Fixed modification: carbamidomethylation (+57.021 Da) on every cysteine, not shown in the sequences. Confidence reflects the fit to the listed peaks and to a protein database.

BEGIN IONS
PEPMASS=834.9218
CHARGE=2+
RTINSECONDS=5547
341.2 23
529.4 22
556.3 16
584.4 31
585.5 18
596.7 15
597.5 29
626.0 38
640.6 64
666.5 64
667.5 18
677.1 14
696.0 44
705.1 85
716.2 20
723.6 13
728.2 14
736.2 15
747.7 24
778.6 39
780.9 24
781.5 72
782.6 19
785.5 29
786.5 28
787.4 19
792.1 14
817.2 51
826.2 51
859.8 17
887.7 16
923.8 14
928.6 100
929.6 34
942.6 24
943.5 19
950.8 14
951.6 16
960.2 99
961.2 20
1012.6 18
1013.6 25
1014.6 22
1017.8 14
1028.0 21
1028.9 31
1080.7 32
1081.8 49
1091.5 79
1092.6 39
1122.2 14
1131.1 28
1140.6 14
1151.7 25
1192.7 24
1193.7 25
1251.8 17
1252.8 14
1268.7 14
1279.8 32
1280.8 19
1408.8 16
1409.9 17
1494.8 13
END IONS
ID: LFESTYFDHQILR (confident, 99%)
PTMs: none
Elemental formula: C78H113N19O22
Monoisotopic mass: 1667.8308 Da
Error: -1.0 ppm
Backbone bonds with an ion: 11 of 12
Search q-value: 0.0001
Protein match: Transcription-repair-coupling factor (mfd, Q99WA0)
Observed mass: 1667.829 Da
Matched peaks:
* 529.4 = y4
* 640.6 = y10++
* 666.5 = y5
* 667.5 = y5 isotope
* 705.1 = y11++
* 778.6 = y12++
* 781.5 = y6
* 782.6 = y6 isotope
* 826.2 = p-H2O++
* 928.6 = y7
* 929.6 = y7 isotope
* 1091.5 = y8
* 1092.6 = y8 isotope
* 1140.6 = b9
* 1192.7 = y9
* 1268.7 = b10
* 1279.8 = y10
* 1280.8 = y10 isotope
* 1408.8 = y11
* 1409.9 = y11 isotope
* 1494.8 = b12

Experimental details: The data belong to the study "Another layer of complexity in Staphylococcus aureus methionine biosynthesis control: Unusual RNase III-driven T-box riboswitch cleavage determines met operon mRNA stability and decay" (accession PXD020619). The specimen is from Staphylococcus aureus subsp. aureus str. Newman. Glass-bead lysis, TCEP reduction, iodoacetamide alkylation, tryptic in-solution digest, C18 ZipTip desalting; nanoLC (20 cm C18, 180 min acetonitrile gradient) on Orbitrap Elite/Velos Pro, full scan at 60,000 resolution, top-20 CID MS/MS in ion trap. Sample details: strain: Newman; material: cells; medium: chemically defined medium without methionine; treatment: methionine addition after methionine deprivation; dose: 10 mM methionine; time: 240 min after methionine addition; method: Orbitrap Elite, label-free. Digest: trypsin. Peptides were fragmented with CID. Fragments were measured at unit resolution, so match them within 0.5 m/z.